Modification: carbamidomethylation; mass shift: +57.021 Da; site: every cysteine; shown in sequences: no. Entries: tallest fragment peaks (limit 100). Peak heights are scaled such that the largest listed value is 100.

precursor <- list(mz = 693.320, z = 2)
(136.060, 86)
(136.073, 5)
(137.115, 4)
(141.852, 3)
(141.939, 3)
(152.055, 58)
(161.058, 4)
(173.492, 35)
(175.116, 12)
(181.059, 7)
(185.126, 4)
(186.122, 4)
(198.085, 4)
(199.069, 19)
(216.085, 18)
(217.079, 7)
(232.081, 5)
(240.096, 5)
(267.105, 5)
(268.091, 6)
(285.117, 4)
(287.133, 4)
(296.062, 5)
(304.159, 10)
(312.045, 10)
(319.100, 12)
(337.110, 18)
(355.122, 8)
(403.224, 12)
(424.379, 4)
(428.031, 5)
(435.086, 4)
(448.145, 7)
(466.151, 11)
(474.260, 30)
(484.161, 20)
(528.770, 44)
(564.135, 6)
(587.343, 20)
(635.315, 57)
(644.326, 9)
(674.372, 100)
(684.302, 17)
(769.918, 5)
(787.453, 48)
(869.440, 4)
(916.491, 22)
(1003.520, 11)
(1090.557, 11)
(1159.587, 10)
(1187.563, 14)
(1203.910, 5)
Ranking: {"QS[+79.9663]SSEISLAVER": "75%", "QSS[+79.9663]SEISLAVER": "25%"}
Positional isomers that this scan does not fully resolve.
From protein: Protein PRRC2A (PRRC2A, P48634) | Protein positions: 455-466 | Measured neutral mass: 1384.625 Da
Interpreted peaks, taking the likeliest candidate: [(175.116, "y1"), (304.159, "y2"), (403.224, "y3"), (474.260, "y4"), (587.343, "y5"), (674.372, "y6"), (787.453, "y7"), (916.491, "y8"), (1003.520, "y9"), (1090.557, "y10"), (296.062, "b2"), (287.133, "y2-NH3"), (1159.587, "y11-H3PO4"), (198.085, "b2-H3PO4"), (285.117, "b3-H3PO4"), (644.326, "precursor-H3PO4^2"), (684.302, "precursor-H2O^2")]

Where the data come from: The sample was prepared from Homo sapiens. Acquired on Orbitrap Fusion.